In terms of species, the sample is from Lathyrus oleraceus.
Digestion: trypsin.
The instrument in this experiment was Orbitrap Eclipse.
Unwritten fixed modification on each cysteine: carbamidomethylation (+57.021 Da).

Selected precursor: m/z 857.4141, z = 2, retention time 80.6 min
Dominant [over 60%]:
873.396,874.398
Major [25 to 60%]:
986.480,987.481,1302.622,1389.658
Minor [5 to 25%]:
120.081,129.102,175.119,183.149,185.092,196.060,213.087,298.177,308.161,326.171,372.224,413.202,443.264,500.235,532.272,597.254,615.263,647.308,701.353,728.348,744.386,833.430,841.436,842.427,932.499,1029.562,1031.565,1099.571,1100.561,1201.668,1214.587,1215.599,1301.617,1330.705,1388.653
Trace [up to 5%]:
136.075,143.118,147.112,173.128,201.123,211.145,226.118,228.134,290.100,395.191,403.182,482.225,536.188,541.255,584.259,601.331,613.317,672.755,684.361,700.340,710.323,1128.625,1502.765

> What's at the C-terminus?
Arginine [R].

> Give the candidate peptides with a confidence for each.
DPISSDIIPEDELDR [99%]

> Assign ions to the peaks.
173.128	int IS-CO
175.119	y1
183.149	int PI-CO
185.092	a2
201.123	int IS
211.145	int PI
213.087	b2
290.100	int SSD
298.177	a3
308.161	b3-H2O
326.171	b3
395.191	b4-H2O
403.182	int ISSD
413.202	b4
482.225	b5-H2O
500.235	b5
532.272	y4
584.259	int PEDEL
597.254	b6-H2O
613.317	int PISSDI
615.263	b6
728.348	b7
841.436	b8
873.396	y7
986.480	y8
987.481	y8 iso1
1099.571	y9
1214.587	y10
1301.617	y11
1388.653	y12

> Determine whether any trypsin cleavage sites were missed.
The peptide contains none.

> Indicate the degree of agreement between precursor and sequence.
Against the calculated m/z of 857.4125, the error is +1.9 ppm.

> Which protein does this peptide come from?
Protein Ycf2 (ycf2, D5MAH4, Pisum sativum), residues 1253 to 1267 (other genes whose proteins hold it: 2).